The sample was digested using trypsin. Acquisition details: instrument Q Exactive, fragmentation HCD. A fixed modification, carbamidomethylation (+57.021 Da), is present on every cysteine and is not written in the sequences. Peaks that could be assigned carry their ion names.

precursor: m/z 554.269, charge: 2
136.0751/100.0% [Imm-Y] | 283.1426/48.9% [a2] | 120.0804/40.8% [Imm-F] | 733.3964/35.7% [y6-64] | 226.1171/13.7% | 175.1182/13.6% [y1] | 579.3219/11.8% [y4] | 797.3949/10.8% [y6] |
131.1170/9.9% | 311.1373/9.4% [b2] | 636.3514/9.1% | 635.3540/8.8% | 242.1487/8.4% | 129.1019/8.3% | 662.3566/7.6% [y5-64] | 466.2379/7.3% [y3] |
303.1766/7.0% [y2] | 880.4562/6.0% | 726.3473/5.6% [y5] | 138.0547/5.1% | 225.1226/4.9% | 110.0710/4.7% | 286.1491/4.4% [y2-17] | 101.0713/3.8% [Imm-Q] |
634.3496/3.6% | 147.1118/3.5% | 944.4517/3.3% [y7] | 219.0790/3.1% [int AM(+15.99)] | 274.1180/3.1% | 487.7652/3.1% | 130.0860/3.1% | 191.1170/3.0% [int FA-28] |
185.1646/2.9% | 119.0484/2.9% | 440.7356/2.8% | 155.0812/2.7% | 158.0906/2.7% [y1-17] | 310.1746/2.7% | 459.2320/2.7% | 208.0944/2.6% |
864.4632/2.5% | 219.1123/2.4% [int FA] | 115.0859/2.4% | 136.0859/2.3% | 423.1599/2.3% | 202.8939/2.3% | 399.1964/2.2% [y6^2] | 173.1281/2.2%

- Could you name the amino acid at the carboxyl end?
  That is arginine (R).

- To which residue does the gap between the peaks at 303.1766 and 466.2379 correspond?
  Between the peaks lies a gap of 163.0613, matching tyrosine (Y), for which the residue mass is 163.0633.

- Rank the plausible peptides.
  YFAM(+15.99)LYQR (confidence 0.99)

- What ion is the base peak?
  At m/z 136.0751: Imm-Y, corresponding to the immonium ion of tyrosine.

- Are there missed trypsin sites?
  There are none.

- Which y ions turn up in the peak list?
  y1, y2, y3, y4, y5, y6 and y7.